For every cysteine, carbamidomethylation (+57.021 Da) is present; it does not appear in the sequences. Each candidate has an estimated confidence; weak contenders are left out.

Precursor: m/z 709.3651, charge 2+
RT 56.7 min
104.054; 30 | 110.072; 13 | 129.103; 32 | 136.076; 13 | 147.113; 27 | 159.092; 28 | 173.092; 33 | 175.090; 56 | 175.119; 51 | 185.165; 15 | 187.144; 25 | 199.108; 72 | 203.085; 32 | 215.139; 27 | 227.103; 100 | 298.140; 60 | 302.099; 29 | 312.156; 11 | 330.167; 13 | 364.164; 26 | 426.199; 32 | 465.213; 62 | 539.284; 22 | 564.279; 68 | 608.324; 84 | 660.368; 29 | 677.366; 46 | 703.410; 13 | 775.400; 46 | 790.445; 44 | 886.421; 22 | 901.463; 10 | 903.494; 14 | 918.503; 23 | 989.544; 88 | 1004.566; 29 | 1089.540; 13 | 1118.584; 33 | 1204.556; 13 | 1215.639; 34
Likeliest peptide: MAPEAQLIVTGCK (near certain)
Modifications: only the fixed ones; Chemical formula: C60H104N16O19S2; Intensity explained: 68%; Backbone bonds with an ion: 10 of 12; Organism: Paracoccus denitrificans; Observed mass: 1416.716 Da; Residues whose order the peaks leave open: M1-A2, G11-C12
What each peak is: y(1) 147.11, y(3) 364.16, y(4) 465.21, y(5) 564.28, y(6) 677.37, y(7) 790.45, y(8) 918.50, y(9) 989.54, y(10) 1118.58, y(11) 1215.64, y(11)++ 608.32, b(2) 203.09, y(1)-H2O 129.10, a(2) 175.09, internal-PE-CO 199.11, internal-PE 227.10, internal-APE 298.14, internal-PEAQ 426.20, internal-PEAQL 539.28, imm. M 104.05

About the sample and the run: The biological source of the sample is Paracoccus denitrificans PD1222. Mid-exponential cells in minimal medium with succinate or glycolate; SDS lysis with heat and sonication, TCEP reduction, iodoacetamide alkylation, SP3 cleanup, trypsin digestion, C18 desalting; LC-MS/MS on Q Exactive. Recorded for this sample: strain: PD1222; material: cells; time: mid-exponential phase; extract: SDS lysate, tryptic peptides (SP3). Protein cleavage by trypsin. Which instrument? Q Exactive.